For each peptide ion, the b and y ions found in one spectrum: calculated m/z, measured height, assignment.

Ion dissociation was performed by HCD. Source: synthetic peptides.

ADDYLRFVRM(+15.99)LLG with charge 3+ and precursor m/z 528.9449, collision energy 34
187.071 46 b2
189.123 9 y2
302.098 12 b3
504.295 4 y8^2
560.837 18 y9^2
568.796 7 b9^2
605.344 5 y5
642.368 33 y10^2
698.856 25 b11^2
699.882 100 y11^2
755.398 4 b12^2
757.395 70 y12^2
851.481 4 y7

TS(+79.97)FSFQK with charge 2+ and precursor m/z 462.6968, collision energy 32
147.113 43 y1
269.053 8 b2
275.171 23 y2
328.674 2 y5^2
422.240 27 y3
509.272 100 y4
656.340 23 y5
823.339 3 y6

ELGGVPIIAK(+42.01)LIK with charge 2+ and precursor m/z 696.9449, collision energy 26
243.134 4 b2
357.177 7 b4
456.245 13 b5
469.326 17 y8^2
543.386 1 y4
614.424 3 y5
727.508 4 y6
840.592 2 y7
937.644 100 y8
1036.713 2 y9
1093.734 2 y10
1150.756 10 y11

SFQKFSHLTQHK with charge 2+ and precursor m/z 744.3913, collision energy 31
147.113 16 y1
235.108 34 b2
284.172 57 y2
363.166 26 b3
412.230 12 y3
491.261 7 b4
513.278 40 y4
563.312 32 y9^2
626.362 24 y5
627.341 29 y10^2
638.330 35 b5
671.339 40 b11^2
700.875 7 y11^2
725.362 14 b6
763.421 36 y6
850.453 70 y7
862.421 17 b7
975.505 28 b8
997.521 100 y8
1076.552 11 b9
1125.616 55 y9
1204.611 32 b10
1253.675 12 y10
1341.670 9 b11

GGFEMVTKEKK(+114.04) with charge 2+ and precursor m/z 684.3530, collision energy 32
261.156 22 y1
262.119 19 b3
389.251 15 y2
391.161 26 b4
489.276 6 y7^2
518.293 19 y3
522.202 11 b5
621.270 9 b6
627.332 19 y9^2
646.388 40 y4
655.842 15 y10^2
747.436 100 y5
846.504 31 y6
977.545 26 y7
979.455 10 b9
1106.587 10 y8
1107.550 9 b10

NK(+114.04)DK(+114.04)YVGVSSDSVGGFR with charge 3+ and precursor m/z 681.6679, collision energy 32
175.119 12 y1
357.188 16 b2
379.209 5 y3
436.230 33 y4
472.215 5 b3
488.746 2 b6^2
517.257 3 b7^2
534.259 3 y11^2
535.299 13 y5
610.307 3 b9^2
622.331 39 y6
714.353 6 b4
737.358 29 y7
824.390 41 y8
861.408 3 b15^2
877.416 14 b5
911.422 100 y9
976.485 11 b6
1010.490 11 y10
1033.506 8 b7
1067.512 47 y11
1132.575 4 b8
1166.580 8 y12

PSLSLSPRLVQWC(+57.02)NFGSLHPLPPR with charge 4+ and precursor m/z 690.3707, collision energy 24
175.119 3 y1
185.092 46 b2
290.184 7 y5^2
298.176 21 b3
358.714 9 y6^2
369.224 14 y3
385.208 16 b4
415.256 3 y7^2
476.285 3 b9^2
487.283 5 y9^2
498.292 8 b5
525.819 4 b10^2
527.598 3 y13^3
560.817 3 y10^2
579.361 62 y5
585.324 7 b6
589.848 8 b11^2
617.838 7 y11^2
693.035 1 y17^3
697.854 11 y12^2
716.420 7 y6
725.386 33 y18^3
727.374 36 b19^3
754.397 64 y19^3
762.903 3 b13^2
790.893 11 y13^2
792.092 43 y20^3
797.419 9 b21^3
821.102 100 y21^3
854.922 5 y14^2
858.797 87 y22^3
862.121 1 b23^3
887.808 59 y23^3
893.459 3 b15^2
965.486 3 b17^2
973.558 3 y9
1022.028 4 b18^2
1050.631 3 b10
1090.557 3 b19^2
1195.625 1 b21^2

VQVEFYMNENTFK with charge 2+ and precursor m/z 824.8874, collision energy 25
147.113 3 y1
228.134 100 b2
294.181 4 y2
327.203 26 b3
395.229 4 y3
456.245 14 b4
509.272 6 y4
597.268 2 y9^2
603.314 6 b5
638.314 5 y5
711.324 6 y11^2
752.357 16 y6
775.353 3 y12^2
883.398 28 y7
1046.461 42 y8
1193.530 45 y9
1322.572 50 y10
1421.641 76 y11

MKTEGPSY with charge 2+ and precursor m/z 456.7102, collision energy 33
182.081 100 y1
260.143 16 b2
269.113 30 y2
322.657 4 b6^2
361.190 7 b3
366.166 21 y3
423.187 18 y4
490.233 7 b4
547.254 20 b5
552.230 2 y5
644.307 3 b6
653.278 5 y6
731.339 15 b7
781.373 45 y7

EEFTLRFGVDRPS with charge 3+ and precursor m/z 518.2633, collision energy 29
203.103 3 y2
259.092 6 b2
287.153 1 y5^2
359.204 6 y3
467.249 29 y8^2
474.231 10 y4
523.791 62 y9^2
573.299 5 y5
574.315 100 y10^2
630.321 10 y6
647.849 82 y11^2
712.370 8 y12^2
777.389 8 y7

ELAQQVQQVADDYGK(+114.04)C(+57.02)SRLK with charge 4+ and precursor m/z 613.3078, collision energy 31
147.113 4 y1
243.134 5 b2
260.197 2 y2
314.171 1 b3
416.298 2 y3
442.230 6 b4
453.253 2 y6^2
476.230 2 y11^3
481.764 5 y7^2
503.330 2 y4
563.295 20 y8^2
570.288 19 b5
620.809 18 y9^2
663.361 6 y5
669.357 10 b6
678.322 29 y10^2
713.841 100 y11^2
763.375 54 y12^2
797.415 4 b7
827.404 36 y13^2
891.434 14 y14^2
905.499 2 y6
925.474 5 b8
940.968 5 y15^2
962.520 7 y7
1004.997 3 y16^2
1125.583 3 y8
1240.610 2 y9
1426.674 2 y11